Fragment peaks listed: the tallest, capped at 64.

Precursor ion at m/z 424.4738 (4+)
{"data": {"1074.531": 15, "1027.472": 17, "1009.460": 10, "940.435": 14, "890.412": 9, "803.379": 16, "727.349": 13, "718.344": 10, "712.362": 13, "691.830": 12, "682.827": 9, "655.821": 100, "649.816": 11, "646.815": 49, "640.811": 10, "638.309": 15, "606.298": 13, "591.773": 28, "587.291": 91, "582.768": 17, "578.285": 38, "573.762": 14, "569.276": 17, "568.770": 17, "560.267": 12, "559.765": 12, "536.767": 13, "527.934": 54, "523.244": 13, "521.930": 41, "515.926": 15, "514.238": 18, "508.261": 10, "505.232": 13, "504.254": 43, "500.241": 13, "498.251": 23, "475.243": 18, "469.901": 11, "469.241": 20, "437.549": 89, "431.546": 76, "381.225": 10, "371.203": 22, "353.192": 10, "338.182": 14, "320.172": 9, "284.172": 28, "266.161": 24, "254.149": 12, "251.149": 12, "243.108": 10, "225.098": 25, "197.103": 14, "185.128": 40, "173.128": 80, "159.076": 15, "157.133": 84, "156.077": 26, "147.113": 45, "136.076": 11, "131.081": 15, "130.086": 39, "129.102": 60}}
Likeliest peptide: LASLHTSRSAYHSHK, 0.99
Modifications: none | Chemical formula: C73H115N25O22 | Precursor mass error: +0.7 ppm | Intensity explained: 60% | Measured neutral mass: 1693.866 Da | Termini: one end was not made by the enzyme
Assigned peaks: y1 at 147.113, y2 at 284.172, y3 at 371.203, y4 at 508.261, y9++ at 536.767, y10++ at 587.291, y11++ at 655.821, y11+++ at 437.549, y12++ at 712.362, y12+++ at 475.243, y13+++ at 504.254, y14+++ at 527.934, b2 at 185.128, y1-H2O at 129.102, y1-NH3 at 130.086, y2-H2O at 266.161, y3-H2O at 353.192, y10-H2O++ at 578.285, y11-H2O++ at 646.815, b3-H2O at 254.149, a2 at 157.133, int AS-CO at 131.081, int AS at 159.076, int HS-CO at 197.103, int HS at 225.098, int LH at 251.149, int SLH-H2O at 320.172, int SLH at 338.182, imm. Y at 136.076

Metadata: The proteins were cleaved with trypsin. How were the spectra acquired? On Orbitrap Exploris 480, using HCD.